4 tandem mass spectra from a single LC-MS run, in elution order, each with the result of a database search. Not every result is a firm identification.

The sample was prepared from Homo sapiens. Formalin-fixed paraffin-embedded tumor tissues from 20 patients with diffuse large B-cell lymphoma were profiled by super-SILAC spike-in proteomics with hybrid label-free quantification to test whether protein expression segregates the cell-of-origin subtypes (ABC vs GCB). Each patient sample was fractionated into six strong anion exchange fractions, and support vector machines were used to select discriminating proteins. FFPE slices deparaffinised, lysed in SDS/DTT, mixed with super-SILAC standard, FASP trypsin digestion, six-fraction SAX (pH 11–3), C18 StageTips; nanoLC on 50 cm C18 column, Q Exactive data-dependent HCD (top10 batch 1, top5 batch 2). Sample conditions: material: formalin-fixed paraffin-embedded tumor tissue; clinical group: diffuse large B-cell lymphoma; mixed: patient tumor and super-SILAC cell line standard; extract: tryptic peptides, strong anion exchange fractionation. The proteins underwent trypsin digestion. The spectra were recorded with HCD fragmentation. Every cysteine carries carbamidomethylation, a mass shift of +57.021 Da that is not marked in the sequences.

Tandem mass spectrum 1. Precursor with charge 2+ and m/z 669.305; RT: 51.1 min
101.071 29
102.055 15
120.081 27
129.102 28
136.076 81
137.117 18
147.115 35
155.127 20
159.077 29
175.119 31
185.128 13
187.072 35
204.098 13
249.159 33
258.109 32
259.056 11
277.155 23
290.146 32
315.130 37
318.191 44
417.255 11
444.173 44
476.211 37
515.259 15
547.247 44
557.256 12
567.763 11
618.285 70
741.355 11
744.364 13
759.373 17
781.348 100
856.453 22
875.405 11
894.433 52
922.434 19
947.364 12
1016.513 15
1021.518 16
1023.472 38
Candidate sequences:
#1 DAQELYAAGEN(deam)R (confidence 99%)
Calculated monoisotopic mass: 1336.5895 Da; Protein match: Annexin A11 (ANXA11, P50995); Neutral mass: 1336.595 Da
Fragment ions:
m/z 101.071: immonium Q
m/z 102.055: immonium E
m/z 136.076: immonium Y
m/z 159.077: a2
m/z 175.119: y1
m/z 187.072: b2
m/z 249.159: int. LY-CO
m/z 258.109: int. QE
m/z 277.155: int. LY
m/z 290.146: y2
m/z 315.130: b3
m/z 444.173: b4
m/z 476.211: y4
m/z 547.247: y5
m/z 557.256: b5
m/z 567.763: y10-NH3^2
m/z 618.285: y6
m/z 781.348: y7
m/z 894.433: y8
m/z 1023.472: y9

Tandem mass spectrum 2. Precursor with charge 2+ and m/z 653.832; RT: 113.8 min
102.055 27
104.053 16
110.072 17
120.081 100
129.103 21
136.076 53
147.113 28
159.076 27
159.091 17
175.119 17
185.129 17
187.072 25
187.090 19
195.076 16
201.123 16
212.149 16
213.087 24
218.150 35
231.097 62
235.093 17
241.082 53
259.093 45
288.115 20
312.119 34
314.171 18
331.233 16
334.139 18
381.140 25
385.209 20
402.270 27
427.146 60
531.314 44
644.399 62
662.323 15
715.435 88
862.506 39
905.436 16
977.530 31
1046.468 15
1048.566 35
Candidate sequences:
#1 EQ(deam)ADFAIEALAK (confidence 50%)
#2 EQ(deam)ADFALEALAK (confidence 50%)
Leucine and isoleucine cannot be told apart here.
Neutral mass: 1305.649 Da
Fragment ions for the first candidate:
m/z 102.055: a1
m/z 120.081: immonium F
m/z 129.103: y1-H2O
m/z 147.113: y1
m/z 159.076: int. AD-CO
m/z 185.129: int. AI
m/z 187.072: int. AD
m/z 201.123: y2-NH3
m/z 218.150: y2
m/z 231.097: a2
m/z 241.082: b2-H2O
m/z 259.093: b2
m/z 312.119: b3-H2O
m/z 314.171: int. AIE
m/z 331.233: y3
m/z 334.139: int. ADF
m/z 385.209: int. AIEA
m/z 402.270: y4
m/z 427.146: b4-H2O
m/z 531.314: y5
m/z 644.399: y6
m/z 715.435: y7
m/z 862.506: y8
m/z 977.530: y9
m/z 1048.566: y10

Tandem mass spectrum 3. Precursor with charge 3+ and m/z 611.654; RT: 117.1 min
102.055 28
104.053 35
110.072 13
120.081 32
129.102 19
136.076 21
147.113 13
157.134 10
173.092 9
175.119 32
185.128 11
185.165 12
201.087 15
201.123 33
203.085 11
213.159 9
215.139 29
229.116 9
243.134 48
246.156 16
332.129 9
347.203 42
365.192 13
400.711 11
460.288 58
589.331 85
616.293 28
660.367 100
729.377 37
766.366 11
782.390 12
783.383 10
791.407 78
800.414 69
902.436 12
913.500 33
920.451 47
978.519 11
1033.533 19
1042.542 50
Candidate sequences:
#1 KTQ(deam)EQLALEMAELTAR (confidence 55%)
#2 KTQEQ(deam)LALEMAELTAR (confidence 45%)
Positional isomers that this scan does not fully resolve.
Protein match: Moesin (MSN, P26038); Neutral mass: 1831.940 Da
Fragment ions for the first candidate:
m/z 102.055: immonium E
m/z 104.053: immonium M
m/z 157.134: int. LA-CO
m/z 173.092: int. TA
m/z 175.119: y1
m/z 185.128: int. LA
m/z 201.087: int. AE
m/z 203.085: int. MA
m/z 215.139: int. LT
m/z 243.134: int. LE
m/z 246.156: y2
m/z 332.129: int. EMA
m/z 347.203: y3
m/z 365.192: b6^2
m/z 400.711: b7^2
m/z 460.288: y4
m/z 589.331: y5
m/z 616.293: b5
m/z 660.367: y6
m/z 729.377: b6
m/z 783.383: b7-NH3
m/z 791.407: y7
m/z 800.414: b7
m/z 902.436: y8-H2O
m/z 913.500: b8
m/z 920.451: y8
m/z 1033.533: y9
m/z 1042.542: b9

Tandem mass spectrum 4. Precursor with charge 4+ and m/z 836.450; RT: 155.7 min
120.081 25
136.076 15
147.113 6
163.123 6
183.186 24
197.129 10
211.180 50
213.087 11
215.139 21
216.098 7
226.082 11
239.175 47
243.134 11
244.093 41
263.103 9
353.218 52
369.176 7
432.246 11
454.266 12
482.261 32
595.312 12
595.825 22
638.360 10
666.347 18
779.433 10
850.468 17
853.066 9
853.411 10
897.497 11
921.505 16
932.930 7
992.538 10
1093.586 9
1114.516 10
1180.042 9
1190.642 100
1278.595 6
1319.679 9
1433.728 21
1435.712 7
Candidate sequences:
#1 (carb)-Q(deam)ATKDAGTITGLNVLRIINEPTAAAIAYGLDK (confidence 85%)
Calculated monoisotopic mass: 3341.7831 Da; Protein match: Heat shock-related 70 kDa protein 2 (HSPA2, P54652); Neutral mass: 3341.771 Da
Fragment ions:
m/z 136.076: immonium Y
m/z 147.113: y1
m/z 197.129: int. TI-H2O
m/z 215.139: int. TI
m/z 216.098: a2
m/z 226.082: b2-H2O
m/z 244.093: b2
m/z 432.246: y4
m/z 595.312: y5
m/z 595.825: y12^2
m/z 666.347: y6
m/z 779.433: y7
m/z 850.468: y8
m/z 921.505: y9
m/z 992.538: y10
m/z 1093.586: y11
m/z 1190.642: y12
m/z 1319.679: y13
m/z 1433.728: y14